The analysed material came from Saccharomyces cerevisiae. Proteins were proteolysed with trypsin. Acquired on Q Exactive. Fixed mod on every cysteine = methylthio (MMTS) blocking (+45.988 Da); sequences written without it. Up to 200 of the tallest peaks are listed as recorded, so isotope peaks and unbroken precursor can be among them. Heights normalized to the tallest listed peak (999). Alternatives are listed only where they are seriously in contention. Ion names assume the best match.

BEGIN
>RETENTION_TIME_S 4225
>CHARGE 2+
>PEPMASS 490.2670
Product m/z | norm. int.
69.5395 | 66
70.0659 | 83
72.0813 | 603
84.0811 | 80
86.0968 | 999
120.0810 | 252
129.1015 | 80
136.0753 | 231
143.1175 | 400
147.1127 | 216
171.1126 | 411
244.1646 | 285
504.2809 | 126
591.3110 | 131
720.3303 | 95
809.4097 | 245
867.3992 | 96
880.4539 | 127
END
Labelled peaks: y1 = 147.1127, y2 = 244.1646, y4 = 504.2809, y5 = 591.3110, y7 = 809.4097, y8 = 880.4539, b2 = 171.1126, y1-H2O = 129.1015, a2 = 143.1175, immonium P = 70.0659, immonium V = 72.0813, immonium K-NH3 = 84.0811, immonium F = 120.0810, immonium Y = 136.0753
ID: VAAFSPYPK
Match probability: 0.99
Elemental formula: C48H70N10O12; Calculated monoisotopic mass: 978.5175 Da; Mass error: +2.0 ppm; Bonds covered: 6 of 8; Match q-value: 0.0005; Source protein: Thiosulfate sulfurtransferase TUM1 (TUM1, Q08686); Position in protein: 140-148; Protein's organism: Saccharomyces cerevisiae; Neutral mass: 978.519 Da; Residues the ladder does not order: A3-F4, P6-Y7